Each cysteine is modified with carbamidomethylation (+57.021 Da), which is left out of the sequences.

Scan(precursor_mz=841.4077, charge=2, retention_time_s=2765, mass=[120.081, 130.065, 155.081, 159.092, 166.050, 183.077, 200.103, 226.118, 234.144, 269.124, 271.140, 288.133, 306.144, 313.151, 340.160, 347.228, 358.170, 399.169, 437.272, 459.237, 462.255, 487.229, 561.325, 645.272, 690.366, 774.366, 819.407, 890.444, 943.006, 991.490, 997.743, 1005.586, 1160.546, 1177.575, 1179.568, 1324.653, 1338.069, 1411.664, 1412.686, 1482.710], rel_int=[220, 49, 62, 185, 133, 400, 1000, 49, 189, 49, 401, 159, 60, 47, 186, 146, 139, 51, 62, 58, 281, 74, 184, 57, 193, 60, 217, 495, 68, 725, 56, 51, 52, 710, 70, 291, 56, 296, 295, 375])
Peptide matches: {"AQASFWTAEEVDLSK": "almost certain, 99%"}
Modified residues: none
Calculated monoisotopic mass: 1680.7995 Da
Mass error: +0.8 ppm
Protein: Ribonucleoside-diphosphate reductase subunit M2 B (RRM2B, Q7LG56)
Protein positions: 59-73
Taxon: Homo sapiens
Measured neutral mass: 1680.801 Da
Annotation: Imm-F at 120.081, Imm-W at 159.092, b2-NH3 at 183.077, b2 at 200.103, y2 at 234.144, b3 at 271.140, int WT at 288.133, int ASF at 306.144, b4-H2O at 340.160, y3 at 347.228, b4 at 358.170, y4 at 462.255, b5-H2O at 487.229, y5 at 561.325, y6 at 690.366, y7 at 819.407, y8 at 890.444, y9 at 991.490, y10-NH3 at 1160.546, y10 at 1177.575, y12 at 1411.664, y13 at 1482.710

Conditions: The material is from Homo sapiens. The technique used to fragment the peptides was HCD.